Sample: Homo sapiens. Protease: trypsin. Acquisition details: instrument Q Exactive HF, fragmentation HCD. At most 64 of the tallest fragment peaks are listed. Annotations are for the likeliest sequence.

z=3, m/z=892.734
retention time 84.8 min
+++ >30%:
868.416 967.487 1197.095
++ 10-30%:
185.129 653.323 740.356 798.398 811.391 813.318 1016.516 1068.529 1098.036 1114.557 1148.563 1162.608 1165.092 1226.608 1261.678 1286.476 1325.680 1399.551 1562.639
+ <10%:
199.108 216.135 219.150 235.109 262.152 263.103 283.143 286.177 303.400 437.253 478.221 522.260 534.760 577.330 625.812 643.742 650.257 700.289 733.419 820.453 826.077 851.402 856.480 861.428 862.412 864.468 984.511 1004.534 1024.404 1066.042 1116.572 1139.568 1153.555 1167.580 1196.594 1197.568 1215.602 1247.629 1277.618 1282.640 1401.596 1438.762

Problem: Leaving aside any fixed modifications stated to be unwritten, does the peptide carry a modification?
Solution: Yes, the peptide bears propionamide on C9.

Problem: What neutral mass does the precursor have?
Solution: The m/z less the proton mass (1.00728), all multiplied by 3, is 2675.180 Da.

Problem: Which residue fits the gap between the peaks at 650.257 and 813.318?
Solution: Spacing 163.061 -> tyrosine (Y), residue mass 163.063.

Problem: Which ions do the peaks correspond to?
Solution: 437.253 -> y3 +VYR, 653.323 -> y5 +SE, 740.356 -> y6 +S, 811.391 -> y7 +A, 868.416 -> y8 +G, 967.487 -> y9 +V, 1114.557 -> y10 +F, 1277.618 -> y11 +Y, 263.103 -> b2 +DF, 650.257 -> b5 +SYH, 813.318 -> b6 +Y, 1286.476 -> b10, 643.742 -> b10²⁺, 1399.551 -> b11 +L, 700.289 -> b11²⁺, 1562.639 -> b12 +Y, 851.402 -> y8-NH3, 235.109 -> a2

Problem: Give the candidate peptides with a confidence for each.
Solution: DFSYHYPSC(pam)DLYFVGASSEVYR (high)

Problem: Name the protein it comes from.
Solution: Nucleolar protein 10 (NOL10, Q9BSC4), residues 139 to 160.

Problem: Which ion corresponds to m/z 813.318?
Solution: That's b6 at m/z 813.318, in other words the first 6 residues (DFSYHY), charge 1+.

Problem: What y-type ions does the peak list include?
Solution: y3, y5, y6, y7, y8, y9, y10 and y11.